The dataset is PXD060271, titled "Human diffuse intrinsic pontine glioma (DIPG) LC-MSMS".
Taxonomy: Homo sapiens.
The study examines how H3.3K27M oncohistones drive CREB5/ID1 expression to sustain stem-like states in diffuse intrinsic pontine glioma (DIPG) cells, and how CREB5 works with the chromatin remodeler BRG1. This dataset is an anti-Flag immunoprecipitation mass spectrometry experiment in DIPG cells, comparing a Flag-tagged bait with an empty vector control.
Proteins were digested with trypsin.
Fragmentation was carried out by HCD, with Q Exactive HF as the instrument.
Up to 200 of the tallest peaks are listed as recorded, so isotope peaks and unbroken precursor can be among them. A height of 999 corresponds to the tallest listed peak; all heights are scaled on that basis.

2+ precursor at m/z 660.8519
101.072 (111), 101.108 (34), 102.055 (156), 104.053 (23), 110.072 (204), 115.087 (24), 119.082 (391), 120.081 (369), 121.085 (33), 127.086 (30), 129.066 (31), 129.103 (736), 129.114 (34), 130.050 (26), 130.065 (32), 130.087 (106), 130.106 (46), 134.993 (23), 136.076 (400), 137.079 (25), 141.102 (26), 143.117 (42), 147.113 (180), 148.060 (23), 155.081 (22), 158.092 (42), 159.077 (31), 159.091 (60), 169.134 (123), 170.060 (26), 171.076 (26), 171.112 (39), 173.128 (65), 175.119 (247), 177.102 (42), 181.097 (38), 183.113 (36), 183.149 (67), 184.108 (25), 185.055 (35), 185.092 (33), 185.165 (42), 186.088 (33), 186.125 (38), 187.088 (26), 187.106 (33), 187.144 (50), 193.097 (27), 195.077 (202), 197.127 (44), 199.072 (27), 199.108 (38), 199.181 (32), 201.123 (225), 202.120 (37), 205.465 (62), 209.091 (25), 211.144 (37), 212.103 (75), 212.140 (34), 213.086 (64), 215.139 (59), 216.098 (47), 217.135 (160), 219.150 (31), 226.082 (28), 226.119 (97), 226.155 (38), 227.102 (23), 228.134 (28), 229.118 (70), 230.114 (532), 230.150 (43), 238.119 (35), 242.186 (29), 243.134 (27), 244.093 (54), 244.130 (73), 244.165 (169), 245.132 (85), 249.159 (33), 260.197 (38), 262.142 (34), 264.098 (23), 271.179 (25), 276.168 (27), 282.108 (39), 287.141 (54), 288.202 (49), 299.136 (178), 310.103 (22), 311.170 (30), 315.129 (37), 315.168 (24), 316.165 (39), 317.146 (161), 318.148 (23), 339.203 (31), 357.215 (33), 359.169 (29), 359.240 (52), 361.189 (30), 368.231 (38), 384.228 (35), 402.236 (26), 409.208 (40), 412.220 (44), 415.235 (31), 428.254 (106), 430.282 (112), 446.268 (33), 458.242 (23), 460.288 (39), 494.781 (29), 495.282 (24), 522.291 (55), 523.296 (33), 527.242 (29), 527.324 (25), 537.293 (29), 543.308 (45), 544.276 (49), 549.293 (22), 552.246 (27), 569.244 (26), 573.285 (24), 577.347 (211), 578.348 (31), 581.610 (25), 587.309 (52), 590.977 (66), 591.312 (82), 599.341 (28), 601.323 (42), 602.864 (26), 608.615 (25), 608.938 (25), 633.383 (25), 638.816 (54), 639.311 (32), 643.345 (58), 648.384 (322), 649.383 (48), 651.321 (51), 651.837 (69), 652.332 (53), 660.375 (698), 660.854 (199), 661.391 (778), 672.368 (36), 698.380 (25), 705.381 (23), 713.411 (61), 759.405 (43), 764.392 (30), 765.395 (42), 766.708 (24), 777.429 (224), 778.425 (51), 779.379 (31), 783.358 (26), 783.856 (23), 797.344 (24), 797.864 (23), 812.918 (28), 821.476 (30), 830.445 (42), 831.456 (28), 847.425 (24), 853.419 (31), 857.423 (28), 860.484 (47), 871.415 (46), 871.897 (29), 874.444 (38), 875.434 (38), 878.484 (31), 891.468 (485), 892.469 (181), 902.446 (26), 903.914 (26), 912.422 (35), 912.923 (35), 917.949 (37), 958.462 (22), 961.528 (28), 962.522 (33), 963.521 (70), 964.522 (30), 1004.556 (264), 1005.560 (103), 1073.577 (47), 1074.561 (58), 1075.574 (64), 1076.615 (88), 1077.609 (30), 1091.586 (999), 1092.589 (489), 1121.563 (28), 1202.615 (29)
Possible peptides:
  TQSLNEAFAALR (confidence 99%)
Modified residues: none; Mass error: +4.5 ppm; Intensity explained: 43%; Cleavages seen: 10 of 11; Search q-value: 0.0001; Precursor neutral mass: 1319.689 Da
Peak identities: 101.07 imm. Q; 102.06 imm. E; 120.08 imm. F; 121.09 imm. F 13C; 129.11 imm. R; 158.09 y1-NH3; 173.13 internal SL-CO; 175.12 y1; 183.11 internal SL-H2O; 201.12 internal SL; 202.12 a2; 212.10 b2-H2O; 213.09 b2-NH3; 216.10 internal QS; 226.08 internal NE-H2O; 228.13 internal LN; 230.11 b2; 244.09 internal NE; 271.18 y2-NH3; 288.20 y2; 299.14 b3-H2O; 315.13 internal NEA; 315.17 internal SLN; 317.15 b3; 318.15 b3 13C; 359.24 y3; 361.19 internal AFAA; 412.22 b4-H2O; 430.28 y4; 527.24 b5-NH3; 537.29 y10-H2O^2; 544.28 b5; 577.35 y5; 578.35 y5 13C; 601.32 y11-H2O^2; 648.38 y6; 649.38 y6 13C; 660.85 precursor^2; 777.43 y7; 874.44 y8-NH3; 891.47 y8; 892.47 y8 13C; 1004.56 y9; 1005.56 y9 13C; 1073.58 y10-H2O; 1074.56 y10-NH3; 1075.57 y10-NH3 13C; 1091.59 y10; 1092.59 y10 13C; 1202.62 y11-NH3